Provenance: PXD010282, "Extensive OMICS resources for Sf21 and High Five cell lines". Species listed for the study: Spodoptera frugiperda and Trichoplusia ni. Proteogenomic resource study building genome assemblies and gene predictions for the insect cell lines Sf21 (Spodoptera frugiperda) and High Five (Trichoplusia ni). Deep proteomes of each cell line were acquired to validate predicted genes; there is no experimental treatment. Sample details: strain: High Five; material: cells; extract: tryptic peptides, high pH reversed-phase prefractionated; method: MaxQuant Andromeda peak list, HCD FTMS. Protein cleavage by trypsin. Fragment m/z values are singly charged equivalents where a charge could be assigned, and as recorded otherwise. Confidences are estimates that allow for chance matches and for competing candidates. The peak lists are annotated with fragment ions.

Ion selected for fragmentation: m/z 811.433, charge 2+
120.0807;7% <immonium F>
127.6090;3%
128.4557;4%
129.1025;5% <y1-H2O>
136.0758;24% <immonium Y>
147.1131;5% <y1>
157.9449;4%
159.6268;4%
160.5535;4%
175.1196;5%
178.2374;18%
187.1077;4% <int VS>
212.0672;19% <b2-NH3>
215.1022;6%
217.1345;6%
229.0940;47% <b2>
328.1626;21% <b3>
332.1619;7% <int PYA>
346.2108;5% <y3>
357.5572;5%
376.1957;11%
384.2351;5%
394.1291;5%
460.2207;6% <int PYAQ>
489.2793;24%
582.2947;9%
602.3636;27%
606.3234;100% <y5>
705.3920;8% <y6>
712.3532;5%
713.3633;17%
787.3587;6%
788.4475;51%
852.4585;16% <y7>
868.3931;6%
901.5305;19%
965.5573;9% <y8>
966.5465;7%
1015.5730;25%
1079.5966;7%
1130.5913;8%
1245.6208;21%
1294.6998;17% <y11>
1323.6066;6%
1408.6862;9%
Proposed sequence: NNVSELLFVPYAQK - 0.99
Formula: C75H116N18O22
Calculated monoisotopic mass: 1620.8512 Da
Matched intensity: 48%
Bond coverage: 8 of 13
Protein: dipeptidase E (LOC113493255, A0A7E5VF42)
Position in protein: 73-86
Precursor neutral mass: 1620.851 Da
Residues whose order the peaks leave open: S4-L6, P10-Y11, A12-Q13